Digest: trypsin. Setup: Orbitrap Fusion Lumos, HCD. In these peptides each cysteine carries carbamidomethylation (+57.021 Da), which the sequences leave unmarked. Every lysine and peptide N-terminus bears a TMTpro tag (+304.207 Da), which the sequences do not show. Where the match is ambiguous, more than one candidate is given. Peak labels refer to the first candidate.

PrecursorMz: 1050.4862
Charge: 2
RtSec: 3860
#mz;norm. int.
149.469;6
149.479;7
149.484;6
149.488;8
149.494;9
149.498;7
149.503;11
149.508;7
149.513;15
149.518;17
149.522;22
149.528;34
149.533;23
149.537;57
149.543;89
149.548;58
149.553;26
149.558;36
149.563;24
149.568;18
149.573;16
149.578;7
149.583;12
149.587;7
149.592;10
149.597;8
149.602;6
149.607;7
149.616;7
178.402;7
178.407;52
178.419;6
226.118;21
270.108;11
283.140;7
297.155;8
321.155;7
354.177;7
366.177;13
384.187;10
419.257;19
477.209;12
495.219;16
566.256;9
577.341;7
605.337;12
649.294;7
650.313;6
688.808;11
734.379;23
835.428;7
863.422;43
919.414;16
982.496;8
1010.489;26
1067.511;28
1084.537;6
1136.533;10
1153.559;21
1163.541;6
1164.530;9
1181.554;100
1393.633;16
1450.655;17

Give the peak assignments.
{"int(PDG)": 270.108, "int(GPQ)": 283.140, "int(PQA)": 297.155, "int(GPQA)": 354.177, "b1": 419.257, "int(PDGPQ)": 495.219, "int(PDGPQA)": 566.256, "a2": 577.341, "b2": 605.337, "y6": 650.313, "b3": 734.379, "a4": 835.428, "b4": 863.422, "y9": 919.414, "a5": 982.496, "b5": 1010.489, "b6": 1067.511, "a7": 1153.559, "b7-18": 1163.541, "b7-17": 1164.530, "b7": 1181.554, "b9": 1393.633, "b10": 1450.655}

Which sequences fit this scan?
NWEEFGNPDGPQATSF (very strong)